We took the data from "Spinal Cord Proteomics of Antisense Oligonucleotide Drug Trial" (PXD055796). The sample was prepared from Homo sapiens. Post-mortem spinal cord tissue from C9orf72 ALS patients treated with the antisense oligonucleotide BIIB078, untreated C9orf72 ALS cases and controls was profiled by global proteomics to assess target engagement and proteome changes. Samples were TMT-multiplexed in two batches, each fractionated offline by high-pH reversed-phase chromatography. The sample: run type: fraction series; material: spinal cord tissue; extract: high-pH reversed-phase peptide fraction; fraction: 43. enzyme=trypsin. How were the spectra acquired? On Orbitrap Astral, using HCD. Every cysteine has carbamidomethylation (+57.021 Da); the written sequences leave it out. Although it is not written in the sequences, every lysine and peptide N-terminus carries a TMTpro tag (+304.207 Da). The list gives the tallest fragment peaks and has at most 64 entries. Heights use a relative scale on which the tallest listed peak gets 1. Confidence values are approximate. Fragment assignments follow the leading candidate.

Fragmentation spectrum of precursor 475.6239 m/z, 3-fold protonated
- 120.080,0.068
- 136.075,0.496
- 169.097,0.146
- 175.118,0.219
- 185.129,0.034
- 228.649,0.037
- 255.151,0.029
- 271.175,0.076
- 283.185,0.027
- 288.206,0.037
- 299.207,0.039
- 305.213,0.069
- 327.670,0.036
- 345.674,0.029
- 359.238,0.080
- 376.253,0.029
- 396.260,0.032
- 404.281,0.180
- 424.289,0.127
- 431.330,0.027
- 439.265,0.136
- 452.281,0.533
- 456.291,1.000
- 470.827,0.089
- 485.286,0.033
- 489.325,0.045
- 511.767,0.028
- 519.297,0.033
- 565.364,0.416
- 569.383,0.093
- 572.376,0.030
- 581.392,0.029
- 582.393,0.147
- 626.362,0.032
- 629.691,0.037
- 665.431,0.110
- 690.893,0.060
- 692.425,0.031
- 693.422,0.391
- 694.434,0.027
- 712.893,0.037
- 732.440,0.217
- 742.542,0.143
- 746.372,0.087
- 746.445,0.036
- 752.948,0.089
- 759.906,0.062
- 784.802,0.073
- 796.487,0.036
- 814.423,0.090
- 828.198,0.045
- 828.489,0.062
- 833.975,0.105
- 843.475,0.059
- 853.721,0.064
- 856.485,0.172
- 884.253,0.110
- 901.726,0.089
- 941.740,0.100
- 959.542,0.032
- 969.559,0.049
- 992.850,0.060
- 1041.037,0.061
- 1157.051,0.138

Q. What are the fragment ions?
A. 175.118 = y1 +R, 359.238 = y3 +AI, 456.291 = y4 +P, 228.649 = y4++, 732.440 = y6 +YL, 452.281 = b1 +F, 565.364 = b2 +L, 693.422 = b3 +Q, 856.485 = b4 +Y, 969.559 = b5 +L, 271.175 = y2-NH3, 439.265 = y4-NH3, 843.475 = y7-NH3, 424.289 = a1, 665.431 = a3, 828.489 = a4, 169.097 = int. PA, 185.129 = int. AI, 120.080 = imm(F), 136.075 = imm(Y), 305.213 = intact tag

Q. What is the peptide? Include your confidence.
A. FLQYLPAIR - 99%